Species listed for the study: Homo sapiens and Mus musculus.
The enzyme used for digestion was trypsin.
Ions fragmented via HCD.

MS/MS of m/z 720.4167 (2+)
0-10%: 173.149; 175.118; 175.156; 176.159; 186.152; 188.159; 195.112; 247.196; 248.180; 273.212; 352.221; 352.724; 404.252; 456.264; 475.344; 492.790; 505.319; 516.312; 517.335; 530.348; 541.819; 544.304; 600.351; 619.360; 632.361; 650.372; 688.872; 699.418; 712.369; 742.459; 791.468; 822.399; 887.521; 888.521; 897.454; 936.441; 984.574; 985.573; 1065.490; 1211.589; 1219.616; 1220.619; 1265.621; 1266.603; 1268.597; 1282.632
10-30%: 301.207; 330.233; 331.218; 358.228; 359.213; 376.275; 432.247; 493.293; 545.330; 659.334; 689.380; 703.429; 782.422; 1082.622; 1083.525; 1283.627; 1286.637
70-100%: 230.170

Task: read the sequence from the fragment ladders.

Precursor m/z 720.4167, charge 2+, neutral mass 1438.819 Da.

y series | from C-terminus | start H2O + H+ (19.018):
y1 376.275: +357.257 = K(+229.16)
y2 475.344: +99.069 = V
y4 703.429: +228.085 = possibly M + P, or N + N
y6 887.521: +184.092 = possibly P + S
y7 984.574: +97.053 = P
From the last y ion to the whole peptide (MH+): 455.25 = possibly E + P, after taking off the terminal +229.16

Reading the b ions from the N-terminus, with a proton (1.007) as the start:
b1 359.213: +358.206 = E with the terminal +229.16
b2 456.264: +97.051 = P
b4 650.372: +194.108 = a mass that would fit P + P

Joining the ladders at b 650.372 and y 887.521: 97.06 = P
Joining the ladders at b 650.372 and y 703.429: 87.03 = S

Result: (tmt)-EPPPS[228.085]VK(tmt), incomplete where a mass is shown.

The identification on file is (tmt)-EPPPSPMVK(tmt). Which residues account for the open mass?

228.085 = PM (calculated 228.093)
Its calculated mass is 1438.826 Da, and the precursor gives 1438.819.

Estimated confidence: 90%
Explained peaks:
y1	376.28
y2	475.34
y4	703.43
y4++	352.22
y6	887.52
y7	984.57
y7++	492.79
b1	359.21
b2	456.26
b4	650.37
b4-H2O	632.36
a1	331.22
whole tag	230.17
Likely also present: (tmt)-QWDYNEK(tmt)/2 at m/z 720.88, with y2 505.32, b2 544.30, y3 619.36, b3 659.33, y4 782.42, b4 822.40, y5 897.45, b5 936.44, y6 1083.53